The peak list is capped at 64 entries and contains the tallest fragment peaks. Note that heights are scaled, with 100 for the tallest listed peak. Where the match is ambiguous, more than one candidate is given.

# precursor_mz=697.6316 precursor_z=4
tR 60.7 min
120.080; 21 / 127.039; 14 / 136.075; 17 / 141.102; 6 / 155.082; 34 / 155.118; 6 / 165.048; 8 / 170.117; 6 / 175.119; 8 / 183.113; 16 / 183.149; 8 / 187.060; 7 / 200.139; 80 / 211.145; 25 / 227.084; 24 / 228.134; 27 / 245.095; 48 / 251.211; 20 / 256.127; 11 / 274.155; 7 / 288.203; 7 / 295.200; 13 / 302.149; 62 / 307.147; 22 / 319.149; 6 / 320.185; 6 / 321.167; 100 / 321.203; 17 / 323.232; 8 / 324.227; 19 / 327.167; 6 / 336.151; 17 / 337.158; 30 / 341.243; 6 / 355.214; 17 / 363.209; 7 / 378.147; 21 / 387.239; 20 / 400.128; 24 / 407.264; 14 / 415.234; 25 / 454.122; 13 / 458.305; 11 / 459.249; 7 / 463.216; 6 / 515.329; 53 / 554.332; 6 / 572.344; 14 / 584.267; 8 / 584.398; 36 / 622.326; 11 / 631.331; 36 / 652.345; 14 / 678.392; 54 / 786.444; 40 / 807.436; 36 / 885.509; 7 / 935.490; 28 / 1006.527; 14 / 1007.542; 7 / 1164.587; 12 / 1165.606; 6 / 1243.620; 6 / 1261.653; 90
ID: NIPLITFVDVPGFLPGTAQEYGGIIR
Estimated confidence: high
Other possibilities: none
PTMs: none
Chemical formula: C131H203N31O36
Error: -1.2 ppm
Backbone bonds with an ion: 11 of 25
Protein match: Propionyl-CoA carboxylase beta chain, mitochondrial (PCCB, P05166)
Location: 385-410
Taxon: Homo sapiens
Precursor neutral mass: 2786.497 Da
Specificity: one end was not made by the enzyme
Order not shown by the fragments: N1-I2, P3-L14, G16-T17, G23-I24
Ion assignments: 1261.653 [y12], 200.139 [a2], 302.149 [int(PGF)], 678.392 [y6], 515.329 [y5], 807.436 [y7], 631.331 [y12^2], 935.490 [y8], 228.134 [b2], 415.234 [int(PGFL)], 120.080 [immonium F], 324.227 [int(IPL)], 136.075 [immonium Y], 572.344 [int(PLITF)], 1006.527 [y9], 1164.587 [y11], 256.127 [int(PGT)], 622.326 [y12-18^2], 458.305 [y4], 584.267 [int(PGTAQE)], 175.119 [y1], 288.203 [y2], 459.249 [y8-18^2], 327.167 [int(PGTA)], 463.216 [int(TFVD)]

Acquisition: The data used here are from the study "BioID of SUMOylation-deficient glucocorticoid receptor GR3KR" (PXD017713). The sample under study is from Homo sapiens. Recorded for this sample: strain: Flp-In 293 T-REx; material: cells; genotype: BirA*-GR3KR SUMOylation-deficient glucocorticoid receptor (K277,293,703R), tetracycline-inducible; treatment: vehicle (ethanol); time: 6 h; extract: Strep-Tactin biotin pull-down. The digesting enzyme was trypsin. The measurements used LTQ Orbitrap Elite as the mass spectrometer and HCD for fragmentation.